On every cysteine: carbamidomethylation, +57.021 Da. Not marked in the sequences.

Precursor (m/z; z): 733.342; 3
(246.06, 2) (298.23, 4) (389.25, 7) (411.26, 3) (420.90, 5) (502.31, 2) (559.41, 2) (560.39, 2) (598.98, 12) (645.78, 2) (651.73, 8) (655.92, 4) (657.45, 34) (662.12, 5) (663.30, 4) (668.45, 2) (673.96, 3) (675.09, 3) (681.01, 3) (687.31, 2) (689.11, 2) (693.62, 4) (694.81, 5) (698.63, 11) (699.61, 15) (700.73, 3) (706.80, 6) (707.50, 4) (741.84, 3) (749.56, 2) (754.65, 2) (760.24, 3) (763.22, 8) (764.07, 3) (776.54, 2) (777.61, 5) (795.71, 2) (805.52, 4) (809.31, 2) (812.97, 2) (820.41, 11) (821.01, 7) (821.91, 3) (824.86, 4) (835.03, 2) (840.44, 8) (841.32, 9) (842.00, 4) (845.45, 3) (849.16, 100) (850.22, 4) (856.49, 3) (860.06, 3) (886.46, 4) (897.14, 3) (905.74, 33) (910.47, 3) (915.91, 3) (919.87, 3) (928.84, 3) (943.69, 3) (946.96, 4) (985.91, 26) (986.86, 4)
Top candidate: DICIGNQSNPCVPNNKN(+0.98)PR
Reliability: less likely, 35%
Other possibilities: DICIGNQSNPCVPNN(+0.98)KNPR (less likely, 30%); DICIGNQSNPCVPN(+0.98)NKNPR (less likely, 30%)
Same sequence; the site is what is uncertain.
Measured neutral mass: 2197.004 Da
Labelled peaks, taking the likeliest candidate:
b3 389.25
b4 502.31
y10(2+) 598.98
y17-H2O(3+) or y17-NH3(3+) 651.73
y11(2+) 655.92
y17(3+) 657.45
y12(2+) 699.61
y14(2+) 820.41
y7 840.44
y15(2+) 849.16
y16(2+) 905.74
y17(2+) 985.91

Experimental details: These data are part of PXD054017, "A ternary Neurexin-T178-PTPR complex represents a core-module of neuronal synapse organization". The study covers Mus musculus and Rattus norvegicus. Proteins were proteolysed with trypsin. Fragment tolerance: 0.5 m/z.